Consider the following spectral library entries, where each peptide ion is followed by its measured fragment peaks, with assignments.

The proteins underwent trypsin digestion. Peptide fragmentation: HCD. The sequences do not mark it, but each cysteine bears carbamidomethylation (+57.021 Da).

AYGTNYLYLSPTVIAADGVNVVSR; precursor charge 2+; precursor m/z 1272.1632
175.1187 4 y1
235.1074 3 b2
262.1497 5 y2
277.1546 4 internal YL
278.1130 5 internal NY
361.2207 4 y3
379.1606 3 internal TNY
391.1998 6 internal NYL
418.1736 4
436.1818 7 internal YGTN
462.2002 4
490.1932 7 b5-NH3
507.2214 4 b5
549.2681 3
554.2343 3
574.3312 7 y5
599.2468 7
625.2609 9
635.2452 5
642.2911 4 a6
652.2738 5 b6-H2O
653.2578 10 b6-NH3
667.3097 5
670.2845 9 b6
695.3059 5
712.3348 4
721.3312 4
730.4202 63 y7
738.3474 11
739.3362 6
748.3381 5
755.3788 4
765.3542 8 b7-H2O
766.3430 14 b7-NH3
783.3649 10 b7
825.4128 3
845.4482 7 y8
901.4102 5
911.4012 3
916.4813 10 y9
918.4398 3 a8
928.4155 4 b8-H2O
929.4073 8 b8-NH3
946.4307 6 b8
987.5230 25 y10
1041.4989 3 b9-H2O
1042.5079 6
1059.5138 5 b9
1100.6040 20 y11
1128.5275 4 b10-H2O
1146.5609 4
1199.6798 5 y12
1300.7212 4 y13
1301.7201 4 y13+i
1379.7625 4 y14-H2O
1397.7751 100 y14
1467.8026 4
1484.8065 88 y15
1597.8920 49 y16
1760.9517 45 y17
1761.9535 54 y17+i
1874.0343 16 y18
1875.0415 20 y18+i
2037.1040 4 y19
Confidence in the match: confident